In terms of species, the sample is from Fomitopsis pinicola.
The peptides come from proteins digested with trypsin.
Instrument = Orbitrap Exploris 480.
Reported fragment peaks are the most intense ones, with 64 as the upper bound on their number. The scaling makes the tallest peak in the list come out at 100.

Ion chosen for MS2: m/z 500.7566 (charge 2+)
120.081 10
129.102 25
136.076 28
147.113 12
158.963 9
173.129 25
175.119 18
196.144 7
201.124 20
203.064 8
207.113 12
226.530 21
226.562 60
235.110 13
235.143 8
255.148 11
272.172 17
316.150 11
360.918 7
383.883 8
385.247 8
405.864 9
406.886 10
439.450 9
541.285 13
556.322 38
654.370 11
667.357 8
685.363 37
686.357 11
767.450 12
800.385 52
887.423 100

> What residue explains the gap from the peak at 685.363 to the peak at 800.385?
Observed 115.022, residue mass 115.027, matched to aspartate (D).

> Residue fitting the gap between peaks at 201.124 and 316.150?
The residue matching the gap of 115.026 is aspartate (D), residue mass 115.027.

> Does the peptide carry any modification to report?
Negative.

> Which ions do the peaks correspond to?
175.119: y1, 272.172: y2, 556.322: y6, 685.363: y7, 800.385: y8, 887.423: y9, 201.124: b2, 316.150: b3, 255.148: y2-NH3, 667.357: y7-H2O, 173.129: a2

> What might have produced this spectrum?
ISDEGGGIPR, probability 0.99

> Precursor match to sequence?
theoretical_mz=500.7565; error=+0.1 ppm.

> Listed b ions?
b2 and b3.

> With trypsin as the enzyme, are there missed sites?
Missed cleavages: none.